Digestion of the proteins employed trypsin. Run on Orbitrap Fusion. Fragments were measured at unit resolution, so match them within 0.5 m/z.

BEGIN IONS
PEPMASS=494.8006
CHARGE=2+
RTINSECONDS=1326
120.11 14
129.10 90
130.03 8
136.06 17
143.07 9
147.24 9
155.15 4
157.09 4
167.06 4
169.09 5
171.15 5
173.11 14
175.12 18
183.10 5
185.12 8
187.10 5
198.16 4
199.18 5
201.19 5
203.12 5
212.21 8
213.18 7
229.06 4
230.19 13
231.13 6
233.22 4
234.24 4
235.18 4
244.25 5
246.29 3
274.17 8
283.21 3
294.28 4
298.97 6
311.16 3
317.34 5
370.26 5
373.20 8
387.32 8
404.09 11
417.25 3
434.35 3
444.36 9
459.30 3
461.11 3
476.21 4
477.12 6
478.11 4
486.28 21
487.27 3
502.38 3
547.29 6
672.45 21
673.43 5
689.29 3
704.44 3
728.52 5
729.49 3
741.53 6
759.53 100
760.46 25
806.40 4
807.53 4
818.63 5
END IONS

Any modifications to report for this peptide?
The answer is no.

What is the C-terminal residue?
Residue: arginine (R).

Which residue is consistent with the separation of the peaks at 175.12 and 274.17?
The peaks are 99.05 apart, matching valine (V) with residue mass 99.07.

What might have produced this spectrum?
TKSWVLVR (prob. 99%)

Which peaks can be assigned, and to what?
y1-H2O: 157.09
y1: 175.12
b2-H2O: 212.21
b2: 230.19
y2: 274.17
b3: 317.34
y3-NH3: 370.26
y3: 387.32
y7^2: 444.36
y5: 672.45
y5 isotope: 673.43
y6-H2O: 741.53
y6: 759.53
y6 isotope: 760.46

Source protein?
Small ribosomal subunit protein uS17 (rpsQ, P57582), residues 69 to 76.

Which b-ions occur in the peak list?
b2 and b3.